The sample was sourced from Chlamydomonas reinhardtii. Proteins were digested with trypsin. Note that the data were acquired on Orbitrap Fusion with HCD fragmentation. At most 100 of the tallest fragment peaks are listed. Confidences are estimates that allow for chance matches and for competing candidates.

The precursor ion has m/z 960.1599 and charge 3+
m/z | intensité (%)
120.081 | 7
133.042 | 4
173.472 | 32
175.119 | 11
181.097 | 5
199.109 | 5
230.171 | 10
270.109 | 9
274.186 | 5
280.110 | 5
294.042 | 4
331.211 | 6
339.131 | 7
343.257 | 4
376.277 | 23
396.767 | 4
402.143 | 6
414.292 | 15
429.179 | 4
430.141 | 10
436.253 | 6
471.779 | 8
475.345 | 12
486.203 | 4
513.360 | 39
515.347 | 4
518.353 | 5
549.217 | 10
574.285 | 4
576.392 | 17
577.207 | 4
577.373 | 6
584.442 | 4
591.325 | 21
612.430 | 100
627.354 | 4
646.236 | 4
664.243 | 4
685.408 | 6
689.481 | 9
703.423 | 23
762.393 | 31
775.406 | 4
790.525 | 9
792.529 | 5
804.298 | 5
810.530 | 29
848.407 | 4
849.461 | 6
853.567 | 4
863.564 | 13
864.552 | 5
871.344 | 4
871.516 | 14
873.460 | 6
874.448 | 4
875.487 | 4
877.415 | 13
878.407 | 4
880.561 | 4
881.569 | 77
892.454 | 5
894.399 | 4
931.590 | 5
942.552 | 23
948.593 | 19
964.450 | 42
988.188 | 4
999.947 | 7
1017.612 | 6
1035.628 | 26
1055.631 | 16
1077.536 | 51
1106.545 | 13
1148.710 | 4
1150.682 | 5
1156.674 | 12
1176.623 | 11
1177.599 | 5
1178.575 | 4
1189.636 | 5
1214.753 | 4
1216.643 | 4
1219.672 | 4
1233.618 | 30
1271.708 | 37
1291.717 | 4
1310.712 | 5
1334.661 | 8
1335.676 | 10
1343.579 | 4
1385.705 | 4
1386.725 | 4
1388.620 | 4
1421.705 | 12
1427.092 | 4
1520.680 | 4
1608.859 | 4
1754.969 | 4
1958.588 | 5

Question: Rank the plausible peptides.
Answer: [TMT6plex]-ALVVPTAPGDC[Carbamidomethyl]FSTGVISDGNPYGVR
Estimated probability: 0.99

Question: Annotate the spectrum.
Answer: y(1) = 175.119; y(2) = 274.186; y(3) = 331.211; y(5) = 591.325; y(7) = 762.393; y(8) = 877.415; y(9) = 964.450; y(10) = 1077.536; y(12) = 1233.618; y(13) = 1334.661; y(14) = 1421.705; b(2) = 414.292; b(3) = 513.360; b(4) = 612.430; b(6) = 810.530; b(7) = 881.569; b(9) = 1035.628; b(10) = 1150.682; b(11) = 1310.712; b(6)-18 = 792.529; b(7)-18 = 863.564; a(7) = 853.567; internal PT-18 = 181.097; internal PT = 199.109; internal PGD = 270.109; internal PGDC[Carbamidomethyl] = 430.141; internal PGDC[Carbamidomethyl]F = 577.207; internal PGDC[Carbamidomethyl]FS = 664.243; immonium F = 120.081; immonium C(cam) = 133.042; whole tag = 230.171